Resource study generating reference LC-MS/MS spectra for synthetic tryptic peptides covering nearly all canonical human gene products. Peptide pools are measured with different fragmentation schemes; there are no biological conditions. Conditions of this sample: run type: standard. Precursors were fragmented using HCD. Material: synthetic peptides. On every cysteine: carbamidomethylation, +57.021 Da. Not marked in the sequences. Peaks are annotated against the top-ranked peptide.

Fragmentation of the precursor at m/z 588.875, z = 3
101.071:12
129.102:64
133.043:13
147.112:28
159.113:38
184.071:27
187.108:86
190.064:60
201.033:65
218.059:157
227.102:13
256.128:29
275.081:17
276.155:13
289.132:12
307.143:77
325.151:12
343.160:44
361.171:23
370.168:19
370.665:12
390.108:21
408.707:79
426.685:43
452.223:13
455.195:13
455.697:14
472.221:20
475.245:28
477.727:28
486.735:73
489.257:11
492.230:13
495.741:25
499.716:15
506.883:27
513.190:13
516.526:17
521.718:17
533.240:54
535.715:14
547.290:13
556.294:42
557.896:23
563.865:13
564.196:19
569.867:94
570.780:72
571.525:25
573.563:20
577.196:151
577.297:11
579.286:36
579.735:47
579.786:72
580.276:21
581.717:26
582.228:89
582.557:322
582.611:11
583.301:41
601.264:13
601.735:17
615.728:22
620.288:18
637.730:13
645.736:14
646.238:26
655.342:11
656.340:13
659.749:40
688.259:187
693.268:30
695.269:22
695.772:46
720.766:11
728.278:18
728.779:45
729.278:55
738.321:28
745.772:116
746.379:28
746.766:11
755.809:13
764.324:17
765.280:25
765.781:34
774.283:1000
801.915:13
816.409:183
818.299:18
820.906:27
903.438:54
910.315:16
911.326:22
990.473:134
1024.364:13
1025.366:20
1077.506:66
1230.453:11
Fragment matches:
- y7(2+), 499.716
- y8(2+) +C, 579.735
- y9(2+) +C, 659.749
- y10(2+) +G, 688.259
- y11(2+) +D, 745.772
- y12(2+) +G, 774.283
- y12(3+), 516.526
- y13(3+) +C, 569.867
- b2 +GC, 218.059
- b3 +G, 275.081
- b4 +D, 390.108
- y12-H2O(2+), 765.280
- a2, 190.064
- C(cam) immonium, 133.043
- y12-H2O(2+) isotope, 765.781
Rank 1: GCGDGCCCPSCYRR [good]
Modifications: only the fixed ones; Calculated monoisotopic mass: 1763.6055 Da; Share of listed intensity explained: 37%; Backbone bonds with an ion: 7 of 13; Measured neutral mass: 1763.603 Da